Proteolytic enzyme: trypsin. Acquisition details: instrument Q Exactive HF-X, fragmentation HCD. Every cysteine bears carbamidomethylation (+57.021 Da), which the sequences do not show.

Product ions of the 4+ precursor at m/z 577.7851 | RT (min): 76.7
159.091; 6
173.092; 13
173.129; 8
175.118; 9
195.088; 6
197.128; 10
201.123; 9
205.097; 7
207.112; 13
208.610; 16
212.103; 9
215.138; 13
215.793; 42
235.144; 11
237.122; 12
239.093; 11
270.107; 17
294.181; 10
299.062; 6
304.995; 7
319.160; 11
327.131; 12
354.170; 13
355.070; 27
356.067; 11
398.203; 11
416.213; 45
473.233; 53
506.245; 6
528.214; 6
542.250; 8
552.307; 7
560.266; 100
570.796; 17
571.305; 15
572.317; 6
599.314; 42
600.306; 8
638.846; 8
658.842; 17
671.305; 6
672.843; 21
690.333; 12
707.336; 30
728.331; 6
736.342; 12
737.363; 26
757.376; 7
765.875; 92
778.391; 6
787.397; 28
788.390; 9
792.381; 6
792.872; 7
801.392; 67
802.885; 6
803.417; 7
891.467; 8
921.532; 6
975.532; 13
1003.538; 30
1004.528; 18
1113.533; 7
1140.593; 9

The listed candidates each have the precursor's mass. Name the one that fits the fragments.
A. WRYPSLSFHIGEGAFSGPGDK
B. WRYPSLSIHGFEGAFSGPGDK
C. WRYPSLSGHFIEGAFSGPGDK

Option B: WRYPSLSIHGFEGAFSGPGDK. Looking at matched b and y ions, we get 15 for A, 19 for B and 15 for C.

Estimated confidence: 99%
Peaks accounted for: Imm-W at 159.091, SL-CO internal at 173.129, HG internal at 195.088, SL internal at 201.123, GF internal at 205.097, y4²⁺ at 208.610, GPG internal at 212.103, y5²⁺ at 237.122, PGD internal at 270.107, y3 at 319.160, GPGD internal at 327.131, y7²⁺ at 354.170, y4-H2O at 398.203, y4 at 416.213, y5 at 473.233, b3 at 506.245, y6-H2O at 542.250, y6 at 560.266, b9²⁺ at 570.796, b10²⁺ at 599.314, b11²⁺ at 672.843, b5 at 690.333, y7 at 707.336, b12²⁺ at 737.363, b13²⁺ at 765.875, b14-H2O²⁺ at 792.381, b14-NH3²⁺ at 792.872, b14²⁺ at 801.392, b6 at 803.417, a8 at 975.532, b8 at 1003.538, b9 at 1140.593